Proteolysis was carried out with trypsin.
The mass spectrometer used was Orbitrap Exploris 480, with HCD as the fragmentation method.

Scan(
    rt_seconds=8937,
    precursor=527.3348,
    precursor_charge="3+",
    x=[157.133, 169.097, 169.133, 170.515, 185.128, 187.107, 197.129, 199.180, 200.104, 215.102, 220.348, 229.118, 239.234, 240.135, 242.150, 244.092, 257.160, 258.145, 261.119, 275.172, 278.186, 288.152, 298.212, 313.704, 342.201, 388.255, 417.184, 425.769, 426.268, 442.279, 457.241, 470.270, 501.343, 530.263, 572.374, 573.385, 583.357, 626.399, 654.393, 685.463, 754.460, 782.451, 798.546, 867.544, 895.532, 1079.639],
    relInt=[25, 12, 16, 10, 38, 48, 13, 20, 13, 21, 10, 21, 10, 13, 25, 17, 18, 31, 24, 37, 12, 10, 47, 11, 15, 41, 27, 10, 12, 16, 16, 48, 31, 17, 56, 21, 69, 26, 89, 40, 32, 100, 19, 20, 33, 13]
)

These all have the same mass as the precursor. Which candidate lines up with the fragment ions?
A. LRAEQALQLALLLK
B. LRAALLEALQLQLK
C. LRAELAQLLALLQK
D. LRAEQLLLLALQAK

Option C. Matched b and y ions: 3 for A, 3 for B, 12 for C and 1 for D.

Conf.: 99%
Fragment assignments:
ion	m/z
y2	275.172
y3	388.255
y4	501.343
y5	572.374
y6	685.463
y7	798.546
b4	470.270
b5	583.357
b6	654.393
b7	782.451
b8	895.532
b10	1079.639
y2-18	257.160
y2-17	258.145
a4	442.279
a6	626.399
a7	754.460
a8	867.544
int LA-28	157.133
int LA	185.128
int AQ	200.104
int QL	242.150
int LLA	298.212
int LAQL	426.268